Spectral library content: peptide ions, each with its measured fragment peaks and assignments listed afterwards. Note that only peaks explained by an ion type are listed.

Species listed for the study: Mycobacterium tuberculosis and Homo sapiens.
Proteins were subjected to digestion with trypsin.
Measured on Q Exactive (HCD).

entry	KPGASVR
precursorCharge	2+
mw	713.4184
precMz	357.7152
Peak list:
101.107=4 <a1>; 112.087=2 <R-NH3 immonium>; 127.086=4 <internal PG-CO>; 155.081=7 <internal PG>; 158.092=4 <y1-NH3>; 159.113=2 <internal SV-CO>; 175.118=17 <y1>; 187.108=2 <internal SV>
208.145=2 <b2-H2O>; 209.128=3 <b2-NH3>; 216.098=2 <internal GAS>; 226.118=5 <internal PGA>; 226.155=2 <b2>; 257.160=2 <y2-NH3>; 274.188=2 <y2>; 293.668=21 <y6(2+)>
313.149=5 <internal PGAS>; 344.193=2 <y3-NH3>; 348.710=3 <parent-H2O(2+)>; 349.206=3 <parent-NH3(2+)>; 361.218=4 <y3>; 412.218=3 <internal PGASV>; 432.255=8 <y4>; 472.253=3 <y5-NH3>
489.277=48 <y5>; 568.319=3 <y6-H2O>; 569.302=8 <y6-NH3>; 586.329=100 <y6>
Probability correct: 0.99

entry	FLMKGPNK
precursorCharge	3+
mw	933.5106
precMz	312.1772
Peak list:
104.053=5 <M immonium>; 120.081=100 <F immonium>; 127.086=6 <internal GP-CO>; 129.102=42 <y1-H2O>; 130.086=12 <y1-NH3>; 147.113=16 <y1>; 155.081=7 <internal GP>; 233.165=6 <a2>
260.143=1 <internal MK>; 341.182=1 <y3-NH3>; 358.209=4 <y3>; 398.207=1 <y4-NH3>; 415.230=14 <y4>; 543.326=4 <y5>
Probability correct: 0.99

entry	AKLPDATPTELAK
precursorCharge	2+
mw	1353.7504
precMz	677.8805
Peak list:
129.102=100 <y1-H2O>; 130.086=7 <y1-NH3>; 147.112=8 <y1>; 171.112=3 <internal TP-CO>; 181.097=5 <internal TP-H2O>; 183.113=5 <b2-NH3>; 185.092=4 <internal PD-CO>; 199.107=5 <internal TP>
200.139=59 <b2>; 213.086=15 <internal PD>; 218.149=6 <y2>; 284.123=12 <internal PDA>; 285.227=2 <a3>; 295.212=34 <b3-H2O>; 296.196=5 <b3-NH3>; 310.139=8 <internal PTE-H2O>
313.223=43 <b3>; 326.170=2 <internal LPD>; 328.149=13 <internal PTE>; 331.233=6 <y3>; 385.171=11 <internal PDAT>; 441.234=12 <internal PTEL>; 460.275=4 <y4>; 512.271=7 <internal PTELA>
521.773=14 <y10(2+)>; 640.369=3 <y6-H2O>; 658.375=44 <y6>; 759.424=8 <y7>; 830.460=15 <y8>; 945.486=11 <y9>; 1024.527=7 <b10>; 1042.539=54 <y10>
1155.620=6 <y11>
Probability correct: 0.99